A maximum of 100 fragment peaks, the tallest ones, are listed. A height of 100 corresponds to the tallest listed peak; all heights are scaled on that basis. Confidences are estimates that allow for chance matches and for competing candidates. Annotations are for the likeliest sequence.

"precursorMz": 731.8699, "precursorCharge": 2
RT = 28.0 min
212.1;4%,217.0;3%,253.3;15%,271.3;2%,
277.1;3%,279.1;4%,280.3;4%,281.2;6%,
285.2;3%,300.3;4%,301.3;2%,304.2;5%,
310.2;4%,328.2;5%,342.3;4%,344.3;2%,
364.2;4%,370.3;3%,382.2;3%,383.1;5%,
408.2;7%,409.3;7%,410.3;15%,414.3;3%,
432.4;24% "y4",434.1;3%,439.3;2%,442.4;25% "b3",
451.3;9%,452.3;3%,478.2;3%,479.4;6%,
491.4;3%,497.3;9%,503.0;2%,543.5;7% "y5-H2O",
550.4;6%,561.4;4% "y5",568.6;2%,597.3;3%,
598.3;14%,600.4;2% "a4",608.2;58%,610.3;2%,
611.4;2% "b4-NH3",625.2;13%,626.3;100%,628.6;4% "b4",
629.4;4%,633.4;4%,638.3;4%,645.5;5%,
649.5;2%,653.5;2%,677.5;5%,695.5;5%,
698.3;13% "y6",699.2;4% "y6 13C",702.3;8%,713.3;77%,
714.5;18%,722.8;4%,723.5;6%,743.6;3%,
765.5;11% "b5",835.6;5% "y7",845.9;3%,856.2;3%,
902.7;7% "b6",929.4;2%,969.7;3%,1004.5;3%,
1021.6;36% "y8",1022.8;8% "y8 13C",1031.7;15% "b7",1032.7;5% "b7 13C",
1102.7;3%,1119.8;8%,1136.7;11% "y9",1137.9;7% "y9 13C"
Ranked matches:
1. [+57.0215]-LRDWHHEVSAR (prob. 75%)
2. other (prob. 25%)
Neutral mass: 1461.725 Da

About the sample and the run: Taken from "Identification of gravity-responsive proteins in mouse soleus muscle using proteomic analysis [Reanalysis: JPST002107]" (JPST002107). Sample origin: Mus musculus. Protein cleavage by trypsin. Setup: LTQ Orbitrap Elite, CID. MS2 resolution: low (0.5 m/z tolerance).